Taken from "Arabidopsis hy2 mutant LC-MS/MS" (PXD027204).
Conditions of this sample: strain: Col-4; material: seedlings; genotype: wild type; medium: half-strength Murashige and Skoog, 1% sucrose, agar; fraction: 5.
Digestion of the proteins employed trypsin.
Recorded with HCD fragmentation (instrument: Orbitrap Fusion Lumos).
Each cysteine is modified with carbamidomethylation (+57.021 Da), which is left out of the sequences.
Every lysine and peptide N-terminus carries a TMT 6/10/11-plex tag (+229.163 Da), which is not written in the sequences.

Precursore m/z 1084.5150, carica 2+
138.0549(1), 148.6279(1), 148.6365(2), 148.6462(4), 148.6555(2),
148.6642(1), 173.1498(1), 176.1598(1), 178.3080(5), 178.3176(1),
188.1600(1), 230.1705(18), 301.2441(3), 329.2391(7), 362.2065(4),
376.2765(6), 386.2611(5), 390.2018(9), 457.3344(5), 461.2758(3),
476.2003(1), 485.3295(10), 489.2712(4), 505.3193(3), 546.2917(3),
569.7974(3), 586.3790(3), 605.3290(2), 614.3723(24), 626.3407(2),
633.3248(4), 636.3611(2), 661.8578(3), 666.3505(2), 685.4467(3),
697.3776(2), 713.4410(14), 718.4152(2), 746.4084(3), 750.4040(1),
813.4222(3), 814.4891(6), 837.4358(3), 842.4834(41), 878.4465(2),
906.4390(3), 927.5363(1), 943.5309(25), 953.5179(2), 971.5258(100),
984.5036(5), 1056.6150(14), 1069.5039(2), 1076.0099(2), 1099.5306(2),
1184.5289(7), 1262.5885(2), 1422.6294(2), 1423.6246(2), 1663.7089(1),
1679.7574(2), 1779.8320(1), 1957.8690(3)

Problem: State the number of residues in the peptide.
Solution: The peptide has 14 residues.

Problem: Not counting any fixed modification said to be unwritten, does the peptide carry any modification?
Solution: The answer is no.

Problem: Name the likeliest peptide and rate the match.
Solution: CVGSLCYDFSNMEK
Certainty: almost certain
Could also be: none close

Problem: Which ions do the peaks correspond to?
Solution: {"y1": 376.2765, "y2": 505.3193, "y3": 636.3611, "y4": 750.4040, "y5": 837.4358, "y6": 984.5036, "y7": 1099.5306, "y8": 1262.5885, "y9": 1422.6294, "y12": 1679.7574, "b1": 390.2018, "b2": 489.2712, "b3": 546.2917, "b4": 633.3248, "b5": 746.4084, "b6": 906.4390, "b7": 1069.5039, "b8": 1184.5289, "b12": 1663.7089, "a1": 362.2065, "a2": 461.2758, "a4": 605.3290, "a5": 718.4152, "a6": 878.4465, "precursor-NH3++": 1076.0099, "cleaved tag": 230.1705, "y9 13C": 1423.6246}

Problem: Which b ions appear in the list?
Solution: b1, b2, b3, b4, b5, b6, b7, b8 and b12.

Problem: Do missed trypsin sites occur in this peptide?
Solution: Count: 0.

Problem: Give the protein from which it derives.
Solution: Serine carboxypeptidase-like 49 (SCPL49, P32826), residues 345 to 358; it is shared, with other genes numbering 1.